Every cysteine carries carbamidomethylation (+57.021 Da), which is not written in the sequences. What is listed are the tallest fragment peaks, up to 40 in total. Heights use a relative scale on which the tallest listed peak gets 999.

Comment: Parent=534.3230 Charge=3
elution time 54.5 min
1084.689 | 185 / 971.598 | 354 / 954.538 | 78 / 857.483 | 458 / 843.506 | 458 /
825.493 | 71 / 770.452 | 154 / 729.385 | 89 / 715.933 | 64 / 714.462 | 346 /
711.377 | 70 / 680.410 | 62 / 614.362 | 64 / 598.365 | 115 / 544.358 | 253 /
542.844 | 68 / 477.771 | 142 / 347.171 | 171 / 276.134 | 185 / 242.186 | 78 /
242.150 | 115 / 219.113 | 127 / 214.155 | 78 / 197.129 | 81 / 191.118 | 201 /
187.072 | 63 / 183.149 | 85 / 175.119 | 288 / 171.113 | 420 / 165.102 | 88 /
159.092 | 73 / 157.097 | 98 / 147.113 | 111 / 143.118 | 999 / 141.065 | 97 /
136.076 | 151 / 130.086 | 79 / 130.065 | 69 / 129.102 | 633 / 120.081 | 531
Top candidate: GIAFQLKEGLGALKR
Chance of being right: 0.99
Close rivals: none
Monoisotopic mass: 1599.9461 Da | Error: +0.7 ppm | Bond coverage: 8 of 14 | Measured neutral mass: 1599.947 Da
Labelled peaks: 120.08 (imm. F), 143.12 (a2), 171.11 (b2), 175.12 (y1), 187.07 (int(EG)), 191.12 (int(AF-CO)), 214.16 (a3), 219.11 (int(AF)), 242.15 (b3), 242.19 (int(LK)), 276.13 (int(FQ)), 347.17 (int(AFQ)), 542.84 (y10++), 544.36 (y5), 598.37 (y11-NH3++), 680.41 (y12++), 714.46 (y7), 715.93 (y13++), 825.49 (y8-H2O), 843.51 (y8), 971.60 (y9), 1084.69 (y10)

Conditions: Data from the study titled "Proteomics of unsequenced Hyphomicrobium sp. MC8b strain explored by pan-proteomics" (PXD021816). Material from Hyphomicrobium sp. MC8b was analysed. Conditions of this sample: strain: MC8b; material: cells; medium: mineral minimal medium; time: exponential phase; genome: PRJEB40967. The protease used was trypsin. MS used: Q Exactive HF.